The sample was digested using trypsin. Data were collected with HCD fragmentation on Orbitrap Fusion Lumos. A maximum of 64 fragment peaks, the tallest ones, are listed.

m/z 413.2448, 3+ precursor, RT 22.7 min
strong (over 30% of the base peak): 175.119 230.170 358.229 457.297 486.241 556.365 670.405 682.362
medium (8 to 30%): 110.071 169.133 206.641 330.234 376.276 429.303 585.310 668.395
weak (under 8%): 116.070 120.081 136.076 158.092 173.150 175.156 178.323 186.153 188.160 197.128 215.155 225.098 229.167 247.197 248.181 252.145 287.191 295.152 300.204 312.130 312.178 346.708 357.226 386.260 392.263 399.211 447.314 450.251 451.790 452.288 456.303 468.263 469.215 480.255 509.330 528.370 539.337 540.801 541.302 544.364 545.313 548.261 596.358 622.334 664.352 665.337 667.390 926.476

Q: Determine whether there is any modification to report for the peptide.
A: Yes; a TMT 6/10/11-plex tag on the N-terminus.

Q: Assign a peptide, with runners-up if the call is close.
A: [+229.1629]-QVVPVSSHR
Probability correct: 99%

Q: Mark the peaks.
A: 110.071 = Imm-H | 158.092 = y1-NH3 | 169.133 = int. VP-CO | 175.119 = y1 | 197.128 = int. VP | 225.098 = int. SH | 230.170 = whole tag | 295.152 = y2-NH3 | 312.130 = int. SSH | 312.178 = y2 | 330.234 = a1 | 358.229 = b1 | 399.211 = y3 | 429.303 = a2 | 457.297 = b2 | 469.215 = y4-NH3 | 486.241 = y4 | 528.370 = a3 | 539.337 = b3-NH3 | 556.365 = b3 | 585.310 = y5 | 664.352 = y6-H2O | 665.337 = y6-NH3 | 682.362 = y6

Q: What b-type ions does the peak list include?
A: b1, b2 and b3.

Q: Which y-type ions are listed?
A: y1, y2, y3, y4, y5 and y6.

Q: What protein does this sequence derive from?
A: Nuclear pore membrane glycoprotein 210 (NUP210, Q8TEM1), residues 775 to 783.